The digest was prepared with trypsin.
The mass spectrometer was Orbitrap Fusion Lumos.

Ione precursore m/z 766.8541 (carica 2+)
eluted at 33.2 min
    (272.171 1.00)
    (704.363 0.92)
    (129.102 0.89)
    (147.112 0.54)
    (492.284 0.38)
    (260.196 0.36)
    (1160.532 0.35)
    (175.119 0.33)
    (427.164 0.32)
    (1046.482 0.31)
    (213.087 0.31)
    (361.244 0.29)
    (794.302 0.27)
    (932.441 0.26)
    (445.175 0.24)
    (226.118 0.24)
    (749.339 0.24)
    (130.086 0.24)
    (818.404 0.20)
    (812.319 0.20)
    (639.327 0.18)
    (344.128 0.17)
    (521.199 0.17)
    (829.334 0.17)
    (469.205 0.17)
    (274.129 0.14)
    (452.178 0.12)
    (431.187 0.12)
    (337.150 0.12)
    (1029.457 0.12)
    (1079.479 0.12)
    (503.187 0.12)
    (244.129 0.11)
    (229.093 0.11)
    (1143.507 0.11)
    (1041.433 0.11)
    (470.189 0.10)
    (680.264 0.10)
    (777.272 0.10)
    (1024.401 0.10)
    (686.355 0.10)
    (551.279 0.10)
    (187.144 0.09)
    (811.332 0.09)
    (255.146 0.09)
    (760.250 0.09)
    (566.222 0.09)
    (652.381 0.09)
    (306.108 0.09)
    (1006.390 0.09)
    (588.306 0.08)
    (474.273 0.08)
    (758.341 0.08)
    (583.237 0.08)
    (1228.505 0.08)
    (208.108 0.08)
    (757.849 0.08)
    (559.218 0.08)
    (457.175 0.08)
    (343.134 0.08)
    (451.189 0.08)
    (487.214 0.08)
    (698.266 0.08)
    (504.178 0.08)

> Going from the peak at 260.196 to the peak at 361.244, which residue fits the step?
A gap of 101.048 fits threonine (T), residue mass 101.048.

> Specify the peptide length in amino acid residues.
13 residues in total.

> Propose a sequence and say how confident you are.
{"EDKNNNNPDMTIK": "almost certain"}

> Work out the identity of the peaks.
129.102 is y1-H2O+, 130.086 is y1-NH3+, 147.112 is y1+, 213.087 is internal PD, 229.093 is internal NN, 244.129 is internal DK, 260.196 is y2+, 343.134 is internal NNN, 344.128 is internal PDM, 361.244 is y3+, 445.175 is internal PDMT, 457.175 is internal NNNN, 469.205 is b4-H2O+, 470.189 is b4-NH3+, 474.273 is y4-H2O+, 487.214 is b4+, 492.284 is y4+, 686.355 is y6-H2O+, 698.266 is b6-NH3+, 704.363 is y6+, 757.849 is precursor-H2O++, 758.341 is precursor-NH3++, 811.332 is b7-H2O+, 812.319 is b7-NH3+, 818.404 is y7+, 829.334 is b7+, 932.441 is y8+, 1024.401 is b9-NH3+, 1029.457 is y9-NH3+, 1041.433 is b9+, 1046.482 is y9+, 1143.507 is y10-NH3+, 1160.532 is y10+

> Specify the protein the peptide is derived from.
Uncharacterized protein (g.37678, A0A1B6F2Y0, Cuerna arida), residues 79 to 91.

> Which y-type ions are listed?
y1, y2, y3, y4, y6, y7, y8, y9 and y10.

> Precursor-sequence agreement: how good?
Computed m/z 766.8541, giving 0.0 ppm error.